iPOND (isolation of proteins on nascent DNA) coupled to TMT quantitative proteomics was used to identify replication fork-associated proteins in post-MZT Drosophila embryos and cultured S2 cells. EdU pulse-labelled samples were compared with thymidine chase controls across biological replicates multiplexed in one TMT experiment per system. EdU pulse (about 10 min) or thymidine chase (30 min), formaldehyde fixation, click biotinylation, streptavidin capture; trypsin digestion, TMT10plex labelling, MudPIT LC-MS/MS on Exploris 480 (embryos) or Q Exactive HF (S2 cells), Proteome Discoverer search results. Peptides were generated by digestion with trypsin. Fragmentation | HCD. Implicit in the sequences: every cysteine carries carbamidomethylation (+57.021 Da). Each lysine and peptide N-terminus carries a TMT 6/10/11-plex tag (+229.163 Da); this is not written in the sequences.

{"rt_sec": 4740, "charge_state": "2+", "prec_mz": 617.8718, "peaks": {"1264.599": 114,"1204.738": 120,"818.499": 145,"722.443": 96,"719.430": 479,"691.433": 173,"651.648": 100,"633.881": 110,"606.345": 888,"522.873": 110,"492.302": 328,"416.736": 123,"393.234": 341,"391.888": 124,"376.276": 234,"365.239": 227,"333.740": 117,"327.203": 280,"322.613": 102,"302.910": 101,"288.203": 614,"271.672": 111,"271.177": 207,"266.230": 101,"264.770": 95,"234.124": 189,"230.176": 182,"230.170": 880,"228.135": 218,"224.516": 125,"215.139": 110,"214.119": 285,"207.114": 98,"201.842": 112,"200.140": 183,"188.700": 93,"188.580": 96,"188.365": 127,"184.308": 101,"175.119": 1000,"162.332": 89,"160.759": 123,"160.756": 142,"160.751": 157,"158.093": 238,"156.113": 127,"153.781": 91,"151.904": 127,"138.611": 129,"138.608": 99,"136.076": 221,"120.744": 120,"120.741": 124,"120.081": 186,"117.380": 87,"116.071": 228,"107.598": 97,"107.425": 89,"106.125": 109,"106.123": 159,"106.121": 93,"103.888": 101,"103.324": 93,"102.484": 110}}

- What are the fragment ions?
  175.119 = y(1) +R | 288.203 = y(2) +L | 393.234 = b(1) +Y | 492.302 = b(2) +V | 606.345 = b(3) +N | 719.430 = b(4) +L | 818.499 = b(5) +V | 158.093 = y(1)-NH3 | 271.177 = y(2)-NH3 | 365.239 = a(1) | 691.433 = a(4) | 327.203 = int VNL | 136.076 = Imm-Y | 230.170 = cleaved tag

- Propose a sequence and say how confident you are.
  1. YVNLVELR: 99%

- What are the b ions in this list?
  b1, b2, b3, b4 and b5.